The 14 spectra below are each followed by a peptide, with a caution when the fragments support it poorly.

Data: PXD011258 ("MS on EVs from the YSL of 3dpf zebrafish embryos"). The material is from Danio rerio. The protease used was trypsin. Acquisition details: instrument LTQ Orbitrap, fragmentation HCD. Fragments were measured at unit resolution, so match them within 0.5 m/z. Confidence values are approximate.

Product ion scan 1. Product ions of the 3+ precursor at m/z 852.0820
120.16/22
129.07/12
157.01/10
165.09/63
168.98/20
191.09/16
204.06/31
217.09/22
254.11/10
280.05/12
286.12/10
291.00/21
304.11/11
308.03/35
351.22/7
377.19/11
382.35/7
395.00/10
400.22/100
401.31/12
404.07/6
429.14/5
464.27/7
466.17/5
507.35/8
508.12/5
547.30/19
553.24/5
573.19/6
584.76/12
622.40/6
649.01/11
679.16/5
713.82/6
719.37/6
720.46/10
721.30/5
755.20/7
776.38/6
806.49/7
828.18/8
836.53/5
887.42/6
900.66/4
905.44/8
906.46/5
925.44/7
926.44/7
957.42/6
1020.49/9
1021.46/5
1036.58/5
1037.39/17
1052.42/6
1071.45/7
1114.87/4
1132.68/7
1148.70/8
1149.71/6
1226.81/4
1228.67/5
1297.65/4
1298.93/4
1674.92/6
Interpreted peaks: nothing assigned
Putative peptide: no peptide assigned

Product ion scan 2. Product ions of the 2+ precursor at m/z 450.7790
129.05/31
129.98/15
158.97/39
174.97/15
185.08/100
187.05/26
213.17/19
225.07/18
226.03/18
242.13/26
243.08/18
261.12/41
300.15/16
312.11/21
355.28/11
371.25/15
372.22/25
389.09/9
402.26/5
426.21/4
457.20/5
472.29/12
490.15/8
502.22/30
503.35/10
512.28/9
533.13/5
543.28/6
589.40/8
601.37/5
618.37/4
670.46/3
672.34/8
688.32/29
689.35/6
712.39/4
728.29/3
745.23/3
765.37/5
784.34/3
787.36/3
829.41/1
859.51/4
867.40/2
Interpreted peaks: y2 = 261.12 | y3 = 389.09 | y4 = 502.22 | y5 = 601.37 | y6 = 688.32 | y7 = 787.36 | b2 = 213.17 | b3 = 300.15 | b5 = 512.28 | y1-H2O = 129.05 | y3-NH3 = 372.22 | y6-H2O = 670.46 | a2 = 185.08 | a4 or y3-H2O = 371.25 | y4 13C = 503.35 | y6 13C = 689.35
Putative peptide: LVSVLQNK
Reliability: high, 95%
Formula: C40H73N11O12
Calculated mass: 899.5440 Da
Intensity explained: 54%

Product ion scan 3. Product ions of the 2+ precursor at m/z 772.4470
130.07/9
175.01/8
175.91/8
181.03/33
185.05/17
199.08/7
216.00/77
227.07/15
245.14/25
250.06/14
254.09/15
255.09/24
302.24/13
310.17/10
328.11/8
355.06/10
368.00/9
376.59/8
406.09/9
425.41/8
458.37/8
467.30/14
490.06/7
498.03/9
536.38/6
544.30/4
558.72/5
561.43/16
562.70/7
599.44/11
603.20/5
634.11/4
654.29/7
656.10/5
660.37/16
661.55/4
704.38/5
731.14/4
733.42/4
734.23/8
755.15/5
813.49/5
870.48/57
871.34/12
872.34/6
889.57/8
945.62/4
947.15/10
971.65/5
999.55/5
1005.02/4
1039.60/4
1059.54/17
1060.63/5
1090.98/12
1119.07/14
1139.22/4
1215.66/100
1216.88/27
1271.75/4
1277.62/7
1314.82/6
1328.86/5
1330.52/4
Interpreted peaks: y1 = 175.01 | y5 = 561.43 | y6 = 660.37 | y8 = 870.48 | y9 = 971.65 | y11 = 1215.66 | y12 = 1328.86 | b2 = 216.00 | y5-NH3 = 544.30 | y11-H2O²⁺ = 599.44 | b2-NH3 = 199.08 | y6 13C = 661.55 | y8 13C = 871.34
Putative peptide: SQLPFTPIVSSVLR
Reliability: very high, 98%
Formula: C71H118N18O20
Calculated mass: 1542.8770 Da
Intensity explained: 40%

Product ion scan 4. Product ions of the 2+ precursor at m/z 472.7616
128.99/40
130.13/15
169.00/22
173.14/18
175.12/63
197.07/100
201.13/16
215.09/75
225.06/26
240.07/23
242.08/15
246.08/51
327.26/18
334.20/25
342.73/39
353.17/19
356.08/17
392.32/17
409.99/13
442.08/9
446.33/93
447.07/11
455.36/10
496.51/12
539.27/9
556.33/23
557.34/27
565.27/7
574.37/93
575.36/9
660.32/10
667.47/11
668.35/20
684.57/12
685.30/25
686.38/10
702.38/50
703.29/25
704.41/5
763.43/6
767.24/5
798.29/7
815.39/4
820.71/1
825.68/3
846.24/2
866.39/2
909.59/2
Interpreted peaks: y1 = 175.12 | y2 = 246.08 | y4 = 446.33 | y5 = 574.37 | y6 = 702.38 | y7 = 815.39 | y5-H2O = 556.33 | y5-NH3 = 557.34 | y6-H2O²⁺ = 342.73 | b2-H2O = 225.06 | b3-H2O = 353.17 | a2 = 215.09 | y5 13C = 575.36 | y6 13C = 703.29
Putative peptide: ELQQSIAR
Reliability: high, 95%
Formula: C39H69N13O14
Calculated mass: 943.5087 Da
Intensity explained: 53%

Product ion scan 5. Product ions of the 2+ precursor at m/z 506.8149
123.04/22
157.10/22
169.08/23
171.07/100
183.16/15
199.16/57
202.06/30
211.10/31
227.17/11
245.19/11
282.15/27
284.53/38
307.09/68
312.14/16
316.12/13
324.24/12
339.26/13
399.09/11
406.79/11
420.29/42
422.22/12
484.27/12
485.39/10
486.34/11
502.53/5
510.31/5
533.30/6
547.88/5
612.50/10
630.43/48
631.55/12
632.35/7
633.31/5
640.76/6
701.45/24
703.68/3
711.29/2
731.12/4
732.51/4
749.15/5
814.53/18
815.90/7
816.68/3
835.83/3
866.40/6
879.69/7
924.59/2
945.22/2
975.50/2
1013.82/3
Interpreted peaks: y2 = 307.09 | y3 = 420.29 | y4 = 533.30 | y5 = 630.43 | y6 = 701.45 | y7 = 814.53 | b2 = 199.16 | b3 = 312.14 | a2 = 171.07 | y5 13C = 631.55
Putative peptide: VVIAPLIC[Carbamidomethyl]K
Reliability: very high, 98%
Formula: C47H85N11O11S
Calculated mass: 1011.6151 Da
Intensity explained: 48%

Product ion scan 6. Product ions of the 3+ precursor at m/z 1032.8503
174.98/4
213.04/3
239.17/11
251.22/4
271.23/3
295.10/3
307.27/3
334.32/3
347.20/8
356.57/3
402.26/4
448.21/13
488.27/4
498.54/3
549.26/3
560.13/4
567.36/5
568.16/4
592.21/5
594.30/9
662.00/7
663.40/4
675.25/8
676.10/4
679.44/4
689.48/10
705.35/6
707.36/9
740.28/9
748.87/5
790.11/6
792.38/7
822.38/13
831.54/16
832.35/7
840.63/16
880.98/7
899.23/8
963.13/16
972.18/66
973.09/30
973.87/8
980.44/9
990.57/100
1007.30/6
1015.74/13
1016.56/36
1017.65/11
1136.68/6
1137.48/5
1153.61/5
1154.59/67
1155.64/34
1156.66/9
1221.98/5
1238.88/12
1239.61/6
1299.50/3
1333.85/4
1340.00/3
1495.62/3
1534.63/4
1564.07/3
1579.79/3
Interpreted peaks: nothing assigned
Putative peptide: unknown

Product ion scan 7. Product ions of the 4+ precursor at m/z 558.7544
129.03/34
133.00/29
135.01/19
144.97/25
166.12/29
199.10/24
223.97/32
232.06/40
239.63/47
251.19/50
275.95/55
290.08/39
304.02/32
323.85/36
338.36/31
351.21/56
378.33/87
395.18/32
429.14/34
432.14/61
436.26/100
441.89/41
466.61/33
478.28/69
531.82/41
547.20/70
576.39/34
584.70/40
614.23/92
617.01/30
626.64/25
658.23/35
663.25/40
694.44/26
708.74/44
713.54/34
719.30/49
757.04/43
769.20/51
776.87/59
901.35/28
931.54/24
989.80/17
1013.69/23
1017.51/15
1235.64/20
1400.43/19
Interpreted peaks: nothing assigned
Putative peptide: unknown

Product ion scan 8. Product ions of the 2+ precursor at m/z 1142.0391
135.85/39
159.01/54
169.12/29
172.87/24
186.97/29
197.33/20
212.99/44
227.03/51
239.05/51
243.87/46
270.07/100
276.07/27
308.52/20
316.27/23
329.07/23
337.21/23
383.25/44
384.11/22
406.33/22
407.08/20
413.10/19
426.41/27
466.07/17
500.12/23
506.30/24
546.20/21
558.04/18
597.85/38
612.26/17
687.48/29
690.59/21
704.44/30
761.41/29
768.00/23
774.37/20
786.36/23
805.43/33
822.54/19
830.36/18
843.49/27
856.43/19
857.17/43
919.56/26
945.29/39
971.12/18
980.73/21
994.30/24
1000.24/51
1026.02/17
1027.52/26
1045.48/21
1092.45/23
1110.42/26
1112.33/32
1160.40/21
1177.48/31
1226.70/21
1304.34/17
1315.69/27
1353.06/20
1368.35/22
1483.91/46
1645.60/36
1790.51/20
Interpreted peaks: nothing assigned
Putative peptide: none found

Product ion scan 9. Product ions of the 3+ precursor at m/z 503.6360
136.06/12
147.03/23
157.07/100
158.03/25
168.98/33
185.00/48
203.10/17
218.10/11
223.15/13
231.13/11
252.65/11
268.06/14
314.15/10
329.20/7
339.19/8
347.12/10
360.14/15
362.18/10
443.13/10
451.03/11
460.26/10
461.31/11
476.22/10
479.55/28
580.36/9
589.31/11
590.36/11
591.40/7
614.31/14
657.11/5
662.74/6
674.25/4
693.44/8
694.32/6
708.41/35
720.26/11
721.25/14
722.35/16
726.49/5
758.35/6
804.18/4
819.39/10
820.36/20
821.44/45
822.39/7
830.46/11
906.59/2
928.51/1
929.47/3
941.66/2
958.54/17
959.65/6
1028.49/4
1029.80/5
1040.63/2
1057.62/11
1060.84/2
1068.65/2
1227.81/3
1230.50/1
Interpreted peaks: y1 = 147.03 | y5 = 708.41 | y6 = 821.44 | y7 = 958.54 | y8 = 1057.62 | y10 = 1227.81 | y10²⁺ = 614.31 | y11²⁺ = 662.74 | b2 = 185.00 | y8-NH3 = 1040.63 | a2 = 157.07 | Y immonium = 136.06 | y6 13C = 822.39 | y7 13C = 959.65
Putative peptide: IAPAVVHIELYRK
Reliability: high, 90%
Formula: C71H117N19O17
Calculated mass: 1507.8875 Da
Intensity explained: 42%

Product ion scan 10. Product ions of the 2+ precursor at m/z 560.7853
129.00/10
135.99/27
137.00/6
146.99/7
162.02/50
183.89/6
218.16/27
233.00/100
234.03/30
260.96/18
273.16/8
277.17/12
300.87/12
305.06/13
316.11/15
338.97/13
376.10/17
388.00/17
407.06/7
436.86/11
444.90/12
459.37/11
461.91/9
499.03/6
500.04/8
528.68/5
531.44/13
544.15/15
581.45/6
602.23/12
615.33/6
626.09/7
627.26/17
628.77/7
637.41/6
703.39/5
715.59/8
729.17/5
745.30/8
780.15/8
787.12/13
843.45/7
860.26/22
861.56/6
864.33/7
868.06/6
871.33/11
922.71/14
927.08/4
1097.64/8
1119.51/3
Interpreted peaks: y1 = 146.99 | y7 = 745.30 | b3 = 376.10 | y1-H2O = 129.00 | b7-H2O = 729.17 | a2 = 233.00 | y2 or b2 = 260.96 | y8 or b8 = 860.26
Putative peptide: FLDENGALNK
Reliability: moderate, 65%

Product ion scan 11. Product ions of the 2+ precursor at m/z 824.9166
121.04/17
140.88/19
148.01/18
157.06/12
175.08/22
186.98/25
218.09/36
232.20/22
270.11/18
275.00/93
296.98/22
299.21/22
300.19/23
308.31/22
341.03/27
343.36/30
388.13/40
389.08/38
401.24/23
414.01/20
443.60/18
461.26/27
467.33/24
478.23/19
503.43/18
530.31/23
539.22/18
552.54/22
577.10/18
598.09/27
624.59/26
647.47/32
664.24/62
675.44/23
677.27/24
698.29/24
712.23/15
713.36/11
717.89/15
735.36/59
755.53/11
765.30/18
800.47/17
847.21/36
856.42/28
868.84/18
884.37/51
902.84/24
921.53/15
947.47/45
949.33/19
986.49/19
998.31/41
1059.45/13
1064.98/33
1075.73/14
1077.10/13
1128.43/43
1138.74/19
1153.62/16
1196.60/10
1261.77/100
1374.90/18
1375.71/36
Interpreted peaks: y1 = 175.08 | y5 = 664.24 | y6 = 735.36 | y8 = 947.47 | y10 = 1261.77 | b2 = 275.00 | b3 = 388.13 | y1-H2O = 157.06
Putative peptide: NC[Carbamidomethyl]IWQLVAPTQYR
Reliability: high, 95%
Formula: C74H113N21O20S
Calculated mass: 1647.8191 Da
Intensity explained: 25%

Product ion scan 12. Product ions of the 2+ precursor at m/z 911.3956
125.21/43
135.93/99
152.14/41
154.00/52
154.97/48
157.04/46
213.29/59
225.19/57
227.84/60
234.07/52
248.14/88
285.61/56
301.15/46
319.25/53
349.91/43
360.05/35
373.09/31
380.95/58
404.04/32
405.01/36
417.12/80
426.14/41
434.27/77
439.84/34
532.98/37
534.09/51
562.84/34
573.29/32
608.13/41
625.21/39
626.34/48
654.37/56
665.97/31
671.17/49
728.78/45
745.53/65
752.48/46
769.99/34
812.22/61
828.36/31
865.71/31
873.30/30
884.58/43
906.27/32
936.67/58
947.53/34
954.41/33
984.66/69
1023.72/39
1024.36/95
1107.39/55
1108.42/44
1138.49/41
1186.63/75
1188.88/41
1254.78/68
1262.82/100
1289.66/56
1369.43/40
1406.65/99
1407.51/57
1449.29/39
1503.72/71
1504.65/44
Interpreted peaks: y9 = 936.67 | y10 = 1023.72 | y11 = 1186.63 | y13 = 1406.65 | y14 = 1503.72 | y14²⁺ = 752.48 | b2 = 248.14 | b3 = 319.25 | b3-H2O = 301.15 | y13 13C = 1407.51 | y14 13C = 1504.65
Putative peptide: SC[Carbamidomethyl]APGYYSGEAAGFTQR
Reliability: high, 90%
Formula: C78H112N22O27S
Calculated mass: 1820.7788 Da
Intensity explained: 21%

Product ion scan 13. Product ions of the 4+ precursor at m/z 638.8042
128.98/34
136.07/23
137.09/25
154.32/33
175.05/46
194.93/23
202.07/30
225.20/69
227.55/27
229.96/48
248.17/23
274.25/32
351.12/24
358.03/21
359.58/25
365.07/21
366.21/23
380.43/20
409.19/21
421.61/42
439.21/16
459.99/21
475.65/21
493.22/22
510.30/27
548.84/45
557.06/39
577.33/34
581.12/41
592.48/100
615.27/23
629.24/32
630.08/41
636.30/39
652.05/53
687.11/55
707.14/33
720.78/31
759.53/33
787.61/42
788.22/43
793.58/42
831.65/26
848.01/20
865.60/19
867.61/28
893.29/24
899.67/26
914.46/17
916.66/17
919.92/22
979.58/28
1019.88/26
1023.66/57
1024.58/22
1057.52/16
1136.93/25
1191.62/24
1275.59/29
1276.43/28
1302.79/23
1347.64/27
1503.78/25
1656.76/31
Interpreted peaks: nothing assigned
Putative peptide: unidentified

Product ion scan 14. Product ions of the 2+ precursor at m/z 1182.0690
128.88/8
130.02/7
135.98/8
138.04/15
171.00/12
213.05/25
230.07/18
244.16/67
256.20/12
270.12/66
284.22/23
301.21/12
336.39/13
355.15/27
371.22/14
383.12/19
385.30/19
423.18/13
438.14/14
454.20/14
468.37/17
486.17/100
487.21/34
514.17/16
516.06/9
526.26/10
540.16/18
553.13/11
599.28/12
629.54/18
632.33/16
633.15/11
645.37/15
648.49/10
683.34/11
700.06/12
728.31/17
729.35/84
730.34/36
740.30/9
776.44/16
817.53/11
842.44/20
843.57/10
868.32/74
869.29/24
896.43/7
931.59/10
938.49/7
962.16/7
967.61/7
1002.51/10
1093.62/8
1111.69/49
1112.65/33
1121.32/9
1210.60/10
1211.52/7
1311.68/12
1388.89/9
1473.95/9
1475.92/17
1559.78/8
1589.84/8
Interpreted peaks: y2 = 244.16 | y5 = 632.33 | y6 = 729.35 | y7 = 842.44 | y10 = 1111.69 | y11 = 1210.60 | y12 = 1311.68 | b6 = 645.37 | b7 = 776.44 | y10-H2O = 1093.62 | Y immonium = 135.98 | y6 13C = 730.34 | y7 13C = 843.57 | y10 13C = 1112.65 | y11 13C = 1211.52
Putative peptide: LFDGPDMIYTVPGDIPWSDPK
Reliability: high, 90%
Formula: C110H159N23O33S
Calculated mass: 2362.1191 Da
Intensity explained: 31%